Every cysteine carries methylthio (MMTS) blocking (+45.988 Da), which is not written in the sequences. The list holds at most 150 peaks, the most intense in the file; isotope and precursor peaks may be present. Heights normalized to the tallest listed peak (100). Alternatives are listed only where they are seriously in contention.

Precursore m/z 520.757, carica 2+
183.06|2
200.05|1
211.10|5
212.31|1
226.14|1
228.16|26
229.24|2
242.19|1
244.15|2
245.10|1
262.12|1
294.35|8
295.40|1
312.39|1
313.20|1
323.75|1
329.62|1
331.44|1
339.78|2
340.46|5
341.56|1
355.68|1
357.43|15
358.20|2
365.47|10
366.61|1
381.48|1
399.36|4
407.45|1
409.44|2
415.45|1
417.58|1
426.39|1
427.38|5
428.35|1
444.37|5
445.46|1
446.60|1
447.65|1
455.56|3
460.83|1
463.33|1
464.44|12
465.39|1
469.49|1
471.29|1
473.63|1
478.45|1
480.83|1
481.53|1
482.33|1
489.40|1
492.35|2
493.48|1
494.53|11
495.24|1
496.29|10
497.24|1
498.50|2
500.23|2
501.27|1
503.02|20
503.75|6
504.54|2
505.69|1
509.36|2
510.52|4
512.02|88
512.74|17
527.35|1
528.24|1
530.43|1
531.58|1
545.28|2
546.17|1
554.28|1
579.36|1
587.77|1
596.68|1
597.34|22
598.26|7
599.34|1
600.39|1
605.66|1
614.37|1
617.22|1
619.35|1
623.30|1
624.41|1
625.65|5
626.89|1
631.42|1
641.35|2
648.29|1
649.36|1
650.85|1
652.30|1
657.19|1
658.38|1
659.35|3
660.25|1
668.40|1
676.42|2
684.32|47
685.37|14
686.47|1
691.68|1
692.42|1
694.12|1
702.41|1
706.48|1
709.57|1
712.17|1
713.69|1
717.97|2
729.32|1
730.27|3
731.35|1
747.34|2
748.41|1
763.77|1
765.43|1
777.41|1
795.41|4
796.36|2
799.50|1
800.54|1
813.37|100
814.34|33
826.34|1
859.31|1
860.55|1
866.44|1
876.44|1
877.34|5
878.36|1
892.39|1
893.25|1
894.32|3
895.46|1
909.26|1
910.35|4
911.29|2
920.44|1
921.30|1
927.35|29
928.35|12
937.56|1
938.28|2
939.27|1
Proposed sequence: INESTMAFK (0.99)
Intensity explained: 75%
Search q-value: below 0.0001
Protein match: Transgelin (BEMITA_LOCUS3501, A0A9P0F057)
Protein positions: 77-85
Ions assigned: 294.35: y2 | 365.47: y3 | 496.29: y4 | 597.34: y5 | 684.32: y6 | 813.37: y7 | 927.35: y8 | 464.44: y8(2+) | 228.16: b2 | 357.43: b3 | 444.37: b4 | 676.42: b6 | 894.32: b8 | 795.41: y7-18 | 910.35: y8-17 | 211.10: b2-17 | 427.38: b4-17 | 659.35: b6-17 | 730.27: b7-17 | 877.34: b8-17 | 512.02: prec-18(2+) | 512.74: prec-17(2+) | 366.61: y3+i | 428.35: b4-17+i | 445.46: b4+i | 497.24: y4+i | 598.26: y5+i | 660.25: b6-17+i | 685.37: y6+i | 731.35: b7-17+i | 814.34: y7+i | 878.36: b8-17+i | 895.46: b8+i | 911.29: y8-17+i | 928.35: y8+i

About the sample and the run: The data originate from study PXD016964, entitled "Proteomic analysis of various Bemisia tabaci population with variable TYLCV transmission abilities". In terms of species, the sample is from Bemisia tabaci. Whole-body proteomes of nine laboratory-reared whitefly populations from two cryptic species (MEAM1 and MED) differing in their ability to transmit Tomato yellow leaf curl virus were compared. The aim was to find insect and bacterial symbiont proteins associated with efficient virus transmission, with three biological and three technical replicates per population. Sample conditions: material: whole adult insects; medium: cotton seedlings. Enzyme used for proteolysis: trypsin. Run on LTQ Orbitrap Velos. Fragment m/z values are accurate only to about 0.5.